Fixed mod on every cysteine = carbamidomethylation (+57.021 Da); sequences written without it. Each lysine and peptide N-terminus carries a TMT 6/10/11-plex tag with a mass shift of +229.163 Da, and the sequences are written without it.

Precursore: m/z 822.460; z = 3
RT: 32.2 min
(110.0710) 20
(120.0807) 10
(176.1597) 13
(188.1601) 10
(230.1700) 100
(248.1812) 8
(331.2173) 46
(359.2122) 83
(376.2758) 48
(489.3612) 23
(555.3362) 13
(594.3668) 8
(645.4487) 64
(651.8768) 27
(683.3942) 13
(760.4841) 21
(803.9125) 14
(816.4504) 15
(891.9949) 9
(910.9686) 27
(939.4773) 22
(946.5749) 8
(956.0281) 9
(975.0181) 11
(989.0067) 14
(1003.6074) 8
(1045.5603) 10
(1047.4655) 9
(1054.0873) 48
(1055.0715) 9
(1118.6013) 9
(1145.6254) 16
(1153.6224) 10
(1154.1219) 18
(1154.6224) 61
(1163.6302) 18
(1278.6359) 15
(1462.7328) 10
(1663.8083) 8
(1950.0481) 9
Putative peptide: EPVQFKDCGSVDGVIK
Estimated confidence: confident, 99%
PTMs: only the fixed ones; Molecular formula: C101[13C]12H184N23[15N]3O32S; Theoretical neutral mass: 2464.3604 Da; From protein: NPC intracellular cholesterol transporter 2 (NPC2, P61916); Organism: Homo sapiens; Specificity: one end was not made by the enzyme
Interpreted peaks: 120.08 imm. F | 230.17 tag ion | 331.22 a1 | 359.21 b1 | 376.28 y1 | 489.36 y2 | 555.34 b3 | 594.37 b6^2 | 645.45 y4 | 651.88 b7^2 | 683.39 b4 | 760.48 y5 | 803.91 b10^2 | 816.45 prec-H2O^3 | 891.99 y12^2 | 910.97 b12^2 | 939.48 b13^2 | 946.57 y7 | 956.03 y13^2 | 989.01 b14^2 | 1003.61 y8 | 1045.56 b15^2 | 1054.09 y15^2 | 1145.63 y9-H2O | 1163.63 y9

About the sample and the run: Derived from Homo sapiens. Vitreous lysed with protease and phosphatase inhibitors, acetone-precipitated, trypsin-digested, TMT-labelled, high-pH RP fractionated into 9 fractions, IMAC phosphopeptide enrichment; nanoLC-MS/MS on Orbitrap Exploris 480 with FAIMS, DDA HCD. The peptides come from proteins digested with trypsin. Peptides were fragmented with HCD and the spectra were recorded on Orbitrap Exploris 480.